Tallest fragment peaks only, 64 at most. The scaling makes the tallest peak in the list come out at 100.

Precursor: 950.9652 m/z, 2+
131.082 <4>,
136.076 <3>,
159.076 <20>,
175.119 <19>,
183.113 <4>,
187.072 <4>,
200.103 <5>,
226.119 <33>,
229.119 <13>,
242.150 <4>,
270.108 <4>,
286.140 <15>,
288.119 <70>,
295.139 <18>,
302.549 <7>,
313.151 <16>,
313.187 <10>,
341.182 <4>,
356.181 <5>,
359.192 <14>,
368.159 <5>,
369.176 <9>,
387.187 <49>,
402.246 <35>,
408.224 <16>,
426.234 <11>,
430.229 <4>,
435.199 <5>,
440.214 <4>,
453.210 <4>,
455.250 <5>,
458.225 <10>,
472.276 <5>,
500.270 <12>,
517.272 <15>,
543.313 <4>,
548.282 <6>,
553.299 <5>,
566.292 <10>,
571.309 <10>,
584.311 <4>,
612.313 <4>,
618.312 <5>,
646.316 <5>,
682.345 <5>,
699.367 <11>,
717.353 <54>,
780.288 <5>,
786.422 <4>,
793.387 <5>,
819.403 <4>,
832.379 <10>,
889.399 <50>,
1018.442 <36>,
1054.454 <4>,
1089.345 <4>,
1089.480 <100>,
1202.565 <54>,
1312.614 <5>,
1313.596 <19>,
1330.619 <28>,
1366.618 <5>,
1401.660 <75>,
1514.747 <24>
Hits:
- TGEVIAQIAEGDAEDINR	very strong
Chemical formula: C78H129N23O32
Mass error: -0.8 ppm
Intensity explained: 79%
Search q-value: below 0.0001
Protein match: aldehyde dehydrogenase (NAD(+)) (KK1_046552, A0A151QQW4)
Annotated peaks: 131.082 -> a2, 159.076 -> b2, 175.119 -> y1, 187.072 -> int GE, 200.103 -> int AQ, 229.119 -> int EV, 242.150 -> int QI, 270.108 -> b3-H2O, 286.140 -> int GEV, 288.119 -> b3, 313.187 -> int IAQ, 359.192 -> a4, 369.176 -> b4-H2O, 387.187 -> b4, 402.246 -> y3, 472.276 -> a5, 500.270 -> b5, 517.272 -> y4, 543.313 -> a6, 553.299 -> b6-H2O, 571.309 -> b6, 646.316 -> y5, 682.345 -> b7-NH3, 699.367 -> b7, 717.353 -> y6, 832.379 -> y7, 889.399 -> y8, 1018.442 -> y9, 1089.480 -> y10, 1202.565 -> y11, 1312.614 -> y12-H2O, 1313.596 -> y12-NH3, 1330.619 -> y12, 1401.660 -> y13, 1514.747 -> y14

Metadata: Source species: Cajanus cajan. Conditions of this sample: material: leaf. Proteins were cut into peptides with trypsin. Instrument: Q Exactive HF.